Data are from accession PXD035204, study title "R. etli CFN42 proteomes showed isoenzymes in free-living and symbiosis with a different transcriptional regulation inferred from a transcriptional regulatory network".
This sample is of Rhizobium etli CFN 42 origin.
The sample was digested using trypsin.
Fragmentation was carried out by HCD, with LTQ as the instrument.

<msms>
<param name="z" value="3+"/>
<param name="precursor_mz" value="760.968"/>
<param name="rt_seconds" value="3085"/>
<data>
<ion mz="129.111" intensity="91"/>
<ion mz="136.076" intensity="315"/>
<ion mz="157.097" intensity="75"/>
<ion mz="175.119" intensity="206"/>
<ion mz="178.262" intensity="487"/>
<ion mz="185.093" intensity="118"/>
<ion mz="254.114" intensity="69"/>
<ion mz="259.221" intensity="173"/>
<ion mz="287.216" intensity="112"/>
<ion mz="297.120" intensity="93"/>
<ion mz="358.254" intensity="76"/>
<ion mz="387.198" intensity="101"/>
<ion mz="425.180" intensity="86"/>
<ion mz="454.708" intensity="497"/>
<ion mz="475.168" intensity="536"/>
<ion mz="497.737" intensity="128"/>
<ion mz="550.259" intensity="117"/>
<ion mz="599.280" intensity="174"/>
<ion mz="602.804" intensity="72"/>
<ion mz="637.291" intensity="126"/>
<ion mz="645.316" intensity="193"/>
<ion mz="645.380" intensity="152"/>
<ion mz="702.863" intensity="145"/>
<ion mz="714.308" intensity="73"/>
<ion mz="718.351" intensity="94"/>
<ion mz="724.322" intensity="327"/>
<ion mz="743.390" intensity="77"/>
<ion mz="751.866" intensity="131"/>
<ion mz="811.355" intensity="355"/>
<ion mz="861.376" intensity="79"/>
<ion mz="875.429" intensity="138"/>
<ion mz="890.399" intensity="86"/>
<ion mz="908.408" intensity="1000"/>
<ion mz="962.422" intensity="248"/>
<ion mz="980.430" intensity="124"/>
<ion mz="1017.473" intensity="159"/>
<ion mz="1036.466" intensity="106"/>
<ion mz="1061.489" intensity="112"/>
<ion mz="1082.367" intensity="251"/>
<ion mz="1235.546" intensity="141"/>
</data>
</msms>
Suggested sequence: GSSGGGNDYGDDYGAPSSSSSSNR 0.90
Modifications: none
Calculated monoisotopic mass: 2279.8799 Da
Matched intensity: 50%
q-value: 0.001
From protein: Single-stranded DNA-binding protein (ssb, Q2K8E4)
Protein positions: 132-155
Protein's organism: Rhizobium etli
Annotated peaks: Y immonium (136.076) | internal PS-CO (157.097) | y1 (175.119) | internal PS (185.093) | y9++ (454.708) | y5 (550.259) | y6 (637.291) | y7 (724.322) | y8 (811.355) | y9-H2O (890.399) | y9 (908.408) | y10-NH3 (962.422) | y11 (1036.466) | b12 (1082.367)